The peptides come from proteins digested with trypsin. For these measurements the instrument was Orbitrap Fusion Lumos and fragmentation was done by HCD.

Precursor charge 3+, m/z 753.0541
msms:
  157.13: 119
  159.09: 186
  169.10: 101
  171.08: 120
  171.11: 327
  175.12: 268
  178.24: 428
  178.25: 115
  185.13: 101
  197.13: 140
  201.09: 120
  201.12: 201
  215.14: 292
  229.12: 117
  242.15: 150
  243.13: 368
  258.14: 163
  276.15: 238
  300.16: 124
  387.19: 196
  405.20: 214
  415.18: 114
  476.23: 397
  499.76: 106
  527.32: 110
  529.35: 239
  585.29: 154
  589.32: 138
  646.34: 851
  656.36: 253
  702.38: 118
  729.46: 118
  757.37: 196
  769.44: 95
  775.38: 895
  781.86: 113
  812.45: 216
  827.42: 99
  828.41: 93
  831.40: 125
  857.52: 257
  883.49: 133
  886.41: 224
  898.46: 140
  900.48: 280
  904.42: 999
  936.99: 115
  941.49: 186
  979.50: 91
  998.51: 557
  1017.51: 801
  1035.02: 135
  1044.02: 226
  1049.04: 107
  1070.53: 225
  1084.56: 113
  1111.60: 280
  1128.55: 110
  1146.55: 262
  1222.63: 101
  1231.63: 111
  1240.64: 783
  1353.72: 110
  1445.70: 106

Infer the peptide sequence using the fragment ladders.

The precursor sits at m/z 753.0541 with charge 3+, so the neutral mass is 2256.140 Da.

Stepping through the y ions from the C-terminus, beginning from water plus a proton (19.018):
y2 276.15: +257.13 = tentatively A + W, or E + K, or R + T, order unknown
y3 405.20: +129.05 = E
y4 476.23: +71.03 = A
y5 589.32: +113.09 = L/I
y6 646.34: +57.02 = G
y7 775.38: +129.04 = E
y8 904.42: +129.04 = E
y9 1017.51: +113.09 = L/I
y10 1146.55: +129.04 = E
y 1445.70: +299.15 = tentatively L/I + W, order unknown
Gap from the last y ion to MH+: 811.45 = a gap (residues unknown)

The b series goes from the N-terminus, and its starting value is a proton (1.007):
b2 171.11: +170.10 = tentatively A + V, or G + L/I, order unknown
b3 300.16: +129.05 = E
b4 415.18: +115.02 = D
b6 585.29: +170.11 = tentatively A + V, or G + L/I, order unknown
b8 812.45: +227.16 = tentatively K + V, order unknown
b9 883.49: +71.04 = A
b10 998.51: +115.02 = D
b11 1111.60: +113.09 = L/I
b12 1240.64: +129.04 = E
b13 1353.72: +113.08 = L/I

Result: [gap 170.10]ED[gap 170.11][gap 227.16]ADLELEEGLAE[gap 257.13], incomplete where a mass is shown. L stands for leucine or isoleucine, which have the same mass.

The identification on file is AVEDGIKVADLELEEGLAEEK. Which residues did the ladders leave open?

AV weighs 170.106, for the gap of 170.10.
GI weighs 170.106, for the gap of 170.11.
KV weighs 227.163, for the gap of 227.16.
EK weighs 257.138, for the gap of 257.13.
The whole peptide comes to 2256.137 Da, against 2256.140 measured.

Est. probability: 99%
Labelled peaks: 157.13 is LA-28 internal; 171.11 is b2; 185.13 is LA internal; 201.09 is AE internal; 201.12 is VE-28 internal; 215.14 is LE-28 internal; 229.12 is VE internal; 242.15 is GLA internal; 243.13 is LE internal; 258.14 is y2-18; 276.15 is y2; 300.16 is b3; 387.19 is y3-18; 405.20 is y3; 415.18 is b4; 476.23 is y4; 499.76 is b10^2; 585.29 is b6; 589.32 is y5; 646.34 is y6; 757.37 is y7-18; 775.38 is y7; 812.45 is b8; 883.49 is b9; 886.41 is y8-18; 904.42 is y8; 979.50 is y18^2; 998.51 is b10; 1017.51 is y9; 1035.02 is y19-18^2; 1044.02 is y19^2; 1084.56 is y20-18^2; 1111.60 is b11; 1128.55 is y10-18; 1146.55 is y10; 1222.63 is b12-18; 1240.64 is b12; 1353.72 is b13; 1445.70 is y13